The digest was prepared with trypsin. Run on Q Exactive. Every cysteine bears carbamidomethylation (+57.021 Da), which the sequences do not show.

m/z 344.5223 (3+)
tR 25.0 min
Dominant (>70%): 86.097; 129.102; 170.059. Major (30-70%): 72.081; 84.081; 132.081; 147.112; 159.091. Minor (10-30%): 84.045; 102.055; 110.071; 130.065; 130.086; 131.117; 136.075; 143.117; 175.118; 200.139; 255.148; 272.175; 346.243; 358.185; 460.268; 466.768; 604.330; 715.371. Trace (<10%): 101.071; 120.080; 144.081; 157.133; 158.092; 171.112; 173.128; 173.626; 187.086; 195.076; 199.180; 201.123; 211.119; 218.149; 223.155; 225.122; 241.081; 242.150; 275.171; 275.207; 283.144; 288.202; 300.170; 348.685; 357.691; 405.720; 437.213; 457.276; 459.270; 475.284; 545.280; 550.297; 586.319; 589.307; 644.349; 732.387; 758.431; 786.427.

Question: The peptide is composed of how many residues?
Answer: 8 residues in total.

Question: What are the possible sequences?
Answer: WLQEEAKK
Confidence in the match: very high

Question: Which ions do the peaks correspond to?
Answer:
* 84.045 = imm. E-H2O
* 84.081 = imm. K-NH3
* 86.097 = imm. L/I
* 101.071 = imm. Q
* 102.055 = imm. E
* 129.102 = y(1)-H2O+
* 130.086 = y(1)-NH3+
* 147.112 = y(1)+
* 159.091 = imm. W
* 173.626 = y(3)++
* 272.175 = a(2)+
* 275.207 = y(2)+
* 300.170 = b(2)+
* 346.243 = y(3)+
* 357.691 = y(6)-H2O++
* 358.185 = y(6)-NH3++
* 457.276 = y(4)-H2O+
* 475.284 = y(4)+
* 586.319 = y(5)-H2O+
* 604.330 = y(5)+
* 732.387 = y(6)+

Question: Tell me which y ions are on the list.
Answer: y1, y2, y3, y4, y5 and y6.

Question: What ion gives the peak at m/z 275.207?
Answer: At m/z 275.207 the ion is y(2)+, which denotes the last 2 residues (KK), charge 1+.